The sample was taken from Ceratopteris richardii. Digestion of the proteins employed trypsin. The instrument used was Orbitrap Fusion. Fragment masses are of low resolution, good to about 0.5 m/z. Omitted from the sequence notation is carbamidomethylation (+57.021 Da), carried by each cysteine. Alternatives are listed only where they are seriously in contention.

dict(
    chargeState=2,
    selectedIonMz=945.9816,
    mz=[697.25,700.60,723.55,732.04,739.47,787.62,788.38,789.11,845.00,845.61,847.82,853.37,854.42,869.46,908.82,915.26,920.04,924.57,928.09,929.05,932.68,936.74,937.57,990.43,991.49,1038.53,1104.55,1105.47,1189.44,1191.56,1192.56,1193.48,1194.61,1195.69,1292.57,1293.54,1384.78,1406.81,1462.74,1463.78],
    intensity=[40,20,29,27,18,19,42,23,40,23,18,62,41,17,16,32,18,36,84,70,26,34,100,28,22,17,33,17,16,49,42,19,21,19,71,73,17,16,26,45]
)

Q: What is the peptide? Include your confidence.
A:
  TTLLGLTSNHGVTEYER (prob. 99%)

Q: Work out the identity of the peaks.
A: 697.25 = y5; 700.60 = b7; 732.04 = y13++; 788.38 = y14++; 845.00 = y15++; 853.37 = y7; 854.42 = y7 isotope; 936.74 = precursor-H2O++; 990.43 = y8; 991.49 = y8 isotope; 1038.53 = b10; 1104.55 = y9; 1105.47 = y9 isotope; 1191.56 = y10; 1192.56 = y10 isotope; 1194.61 = b12; 1195.69 = b12 isotope; 1292.57 = y11; 1293.54 = y11 isotope; 1406.81 = b14-H2O; 1462.74 = y13

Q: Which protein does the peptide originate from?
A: lactoylglutathione lyase (KP509_31G063600, A0A8T2QYQ6), residues 201 to 217.

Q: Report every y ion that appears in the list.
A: y5, y7, y8, y9, y10, y11, y13, y14 and y15.